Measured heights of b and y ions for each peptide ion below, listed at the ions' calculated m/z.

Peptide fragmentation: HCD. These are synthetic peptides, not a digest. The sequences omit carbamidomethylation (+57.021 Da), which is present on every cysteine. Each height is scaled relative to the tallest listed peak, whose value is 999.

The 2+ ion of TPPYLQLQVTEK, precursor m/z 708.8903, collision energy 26
1. [147.113,30] "y1"
2. [199.108,330] "b2"
3. [276.155,20] "y2"
4. [296.160,40] "b3"
5. [377.203,80] "y3"
6. [459.224,40] "b4"
7. [476.271,40] "y4"
8. [572.308,70] "b5"
9. [604.330,60] "y5"
10. [609.840,569] "y10++"
11. [658.366,999] "y11++"
12. [700.366,130] "b6"
13. [717.414,90] "y6"
14. [813.451,20] "b7"
15. [845.473,130] "y7"
16. [941.509,20] "b8"
17. [958.557,140] "y8"
18. [1040.578,30] "b9"
19. [1121.620,90] "y9"
20. [1218.673,759] "y10"

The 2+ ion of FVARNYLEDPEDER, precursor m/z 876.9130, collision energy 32
1. [175.119,109] "y1"
2. [247.144,31] "b2"
3. [304.162,546] "y2"
4. [419.188,47] "y3"
5. [474.282,31] "b4"
6. [645.284,999] "y5"
7. [760.311,31] "y6"
8. [889.353,31] "y7"
9. [993.515,78] "b8"
10. [1002.437,31] "y8"
11. [1108.542,937] "b9"
12. [1165.501,16] "y9"
13. [1279.544,31] "y10"
14. [1334.638,16] "b11"
15. [1449.664,140] "b12"

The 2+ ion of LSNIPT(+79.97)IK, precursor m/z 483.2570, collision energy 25
1. [147.113,130] "y1"
2. [201.123,500] "b2"
3. [260.197,290] "y2"
4. [315.166,559] "b3"
5. [426.715,40] "y7++"
6. [428.250,240] "b4"
7. [441.211,40] "y3"
8. [538.264,999] "y4"
9. [651.348,240] "y5"
10. [765.391,899] "y6"
11. [852.423,929] "y7"

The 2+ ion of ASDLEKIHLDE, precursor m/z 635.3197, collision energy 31
1. [148.060,999] "y1"
2. [159.076,180] "b2"
3. [263.087,326] "y2"
4. [274.103,483] "b3"
5. [376.171,101] "y3"
6. [387.187,90] "b4"
7. [447.738,258] "b8++"
8. [498.772,90] "y8++"
9. [504.280,112] "b9++"
10. [513.230,281] "y4"
11. [516.230,101] "b5"
12. [556.285,236] "y9++"
13. [561.793,314] "b10++"
14. [599.801,258] "y10++"
15. [626.314,292] "y5"
16. [644.325,34] "b6"
17. [754.409,213] "y6"
18. [757.409,146] "b7"
19. [883.452,247] "y7"
20. [894.468,180] "b8"
21. [996.536,101] "y8"
22. [1111.563,90] "y9"

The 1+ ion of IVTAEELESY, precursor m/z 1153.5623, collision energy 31
1. [182.081,100] "y1"
2. [213.160,400] "b2"
3. [269.113,170] "y2"
4. [314.207,390] "b3"
5. [385.245,190] "b4"
6. [514.287,450] "b5"
7. [643.330,999] "b6"
8. [756.414,210] "b7"
9. [885.456,60] "b8"

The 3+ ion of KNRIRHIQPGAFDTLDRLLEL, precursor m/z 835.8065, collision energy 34
1. [132.102,154] "y1"
2. [334.719,154] "b5++"
3. [399.246,154] "b3"
4. [403.249,154] "b6++"
5. [459.791,307] "b7++"
6. [523.820,461] "b8++"
7. [643.414,538] "y5"
8. [730.393,154] "y13++"
9. [758.441,154] "y6"
10. [767.423,999] "b13++"
11. [817.947,154] "b14++"
12. [874.489,77] "b15++"
13. [932.003,461] "b16++"
14. [972.572,538] "y8"
15. [1054.087,77] "y18++"
16. [1087.599,154] "y9"
17. [1234.668,154] "y10"
18. [1362.726,77] "y12"
19. [1459.779,230] "y13"

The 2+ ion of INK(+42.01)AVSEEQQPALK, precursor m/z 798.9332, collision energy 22
1. [147.113,110] "y1"
2. [228.134,40] "b2"
3. [260.197,60] "y2"
4. [331.234,30] "y3"
5. [398.240,370] "b3"
6. [428.287,639] "y4"
7. [469.277,340] "b4"
8. [556.345,110] "y5"
9. [568.345,460] "b5"
10. [655.377,50] "b6"
11. [669.338,10] "b12++"
12. [684.404,100] "y6"
13. [685.370,410] "y12++"
14. [742.391,170] "y13++"
15. [784.420,60] "b7"
16. [813.446,180] "y7"
17. [913.463,50] "b8"
18. [942.489,180] "y8"
19. [1029.521,999] "y9"
20. [1041.521,90] "b9"
21. [1128.589,500] "y10"
22. [1169.580,320] "b10"
23. [1199.627,390] "y11"
24. [1337.670,40] "b12"
25. [1369.732,60] "y12"
26. [1450.754,80] "b13"

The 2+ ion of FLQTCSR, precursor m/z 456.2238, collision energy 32
1. [175.119,50] "y1"
2. [261.160,100] "b2"
3. [262.151,70] "y2"
4. [326.148,20] "y5++"
5. [389.218,10] "b3"
6. [422.182,100] "y3"
7. [523.229,440] "y4"
8. [651.288,999] "y5"
9. [764.372,160] "y6"

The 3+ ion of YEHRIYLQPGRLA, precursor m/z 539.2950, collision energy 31
1. [257.161,190] "y5++"
2. [293.113,80] "b2"
3. [293.640,30] "b4++"
4. [350.182,30] "b5++"
5. [416.262,40] "y4"
6. [431.714,200] "b6++"
7. [488.256,150] "b7++"
8. [513.314,999] "y5"
9. [552.285,200] "b8++"
10. [586.273,50] "b4"
11. [593.856,70] "y10++"
12. [641.373,130] "y6"
13. [662.386,490] "y11++"
14. [699.357,70] "b5"
15. [726.907,110] "y12++"
16. [754.457,70] "y7"
17. [862.421,100] "b6"
18. [975.505,120] "b7"
19. [1103.563,60] "b8"

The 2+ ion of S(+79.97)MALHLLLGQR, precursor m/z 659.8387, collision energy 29
1. [175.119,190] "y1"
2. [299.046,160] "b2"
3. [360.199,440] "y3"
4. [370.083,340] "b3"
5. [418.759,719] "y7++"
6. [473.283,410] "y4"
7. [475.301,390] "y8++"
8. [510.819,350] "y9++"
9. [576.340,280] "y10++"
10. [586.367,759] "y5"
11. [620.226,140] "b5"
12. [699.451,989] "y6"
13. [836.510,999] "y7"
14. [949.594,390] "y8"
15. [1020.631,90] "y9"

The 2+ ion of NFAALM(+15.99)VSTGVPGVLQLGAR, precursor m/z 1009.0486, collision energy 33
1. [175.119,100] "y1"
2. [262.119,150] "b2"
3. [303.178,50] "y3"
4. [333.156,230] "b3"
5. [404.193,190] "b4"
6. [416.262,20] "y4"
7. [517.277,70] "b5"
8. [544.320,50] "y5"
9. [657.404,60] "y6"
10. [664.312,80] "b6"
11. [763.381,70] "b7"
12. [910.547,999] "y9"
13. [1009.615,440] "y10"
14. [1066.637,240] "y11"
15. [1167.684,160] "y12"
16. [1254.716,480] "y13"
17. [1353.785,200] "y14"
18. [1500.820,60] "y15"

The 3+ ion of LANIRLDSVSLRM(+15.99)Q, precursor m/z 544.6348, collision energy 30
1. [147.076,609] "y1"
2. [185.128,280] "b2"
3. [282.152,10] "y4++"
4. [284.682,10] "b5++"
5. [294.112,20] "y2"
6. [299.171,50] "b3"
7. [325.668,70] "y5++"
8. [341.224,30] "b6++"
9. [398.737,20] "b7++"
10. [442.253,40] "b8++"
11. [450.213,110] "y3"
12. [535.304,20] "b10++"
13. [563.297,150] "y4"
14. [568.357,20] "b5"
15. [610.824,50] "y10++"
16. [650.329,539] "y5"
17. [667.366,110] "y11++"
18. [724.388,999] "y12++"
19. [743.414,230] "b13++"
20. [749.397,40] "y6"
21. [759.906,659] "y13++"
22. [796.468,80] "b7"
23. [836.429,70] "y7"
24. [883.500,220] "b8"
25. [982.568,60] "b9"
26. [1069.600,20] "b10"

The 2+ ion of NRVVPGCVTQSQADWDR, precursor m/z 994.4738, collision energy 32
1. [175.119,759] "y1"
2. [271.151,170] "b2"
3. [290.146,50] "y2"
4. [370.220,90] "b3"
5. [469.288,350] "b4"
6. [476.225,999] "y3"
7. [591.252,60] "y4"
8. [662.289,40] "y5"
9. [760.333,220] "y13++"
10. [877.380,60] "y7"
11. [882.461,60] "b8"
12. [983.509,60] "b9"
13. [1005.438,40] "y8"
14. [1106.486,90] "y9"
15. [1111.568,70] "b10"
16. [1198.600,40] "b11"
17. [1205.555,50] "y10"
18. [1326.658,80] "b12"
19. [1397.695,50] "b13"
20. [1422.607,60] "y12"
21. [1512.722,829] "b14"
22. [1519.659,619] "y13"
23. [1618.728,130] "y14"
24. [1717.796,100] "y15"
25. [1813.829,350] "b16"

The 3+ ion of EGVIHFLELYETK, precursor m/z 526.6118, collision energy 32
1. [147.113,187] "y1"
2. [187.071,66] "b2"
3. [248.160,823] "y2"
4. [270.637,77] "y4++"
5. [286.140,44] "b3"
6. [327.179,66] "y5++"
7. [377.203,307] "y3"
8. [399.224,33] "b4"
9. [540.266,999] "y4"
10. [590.306,307] "y9++"
11. [646.848,88] "y10++"
12. [653.350,659] "y5"
13. [683.351,22] "b6"
14. [724.893,66] "y12++"
15. [782.393,428] "y6"
16. [796.435,44] "b7"
17. [895.477,132] "y7"
18. [925.478,33] "b8"
19. [1042.546,154] "y8"
20. [1179.604,22] "y9"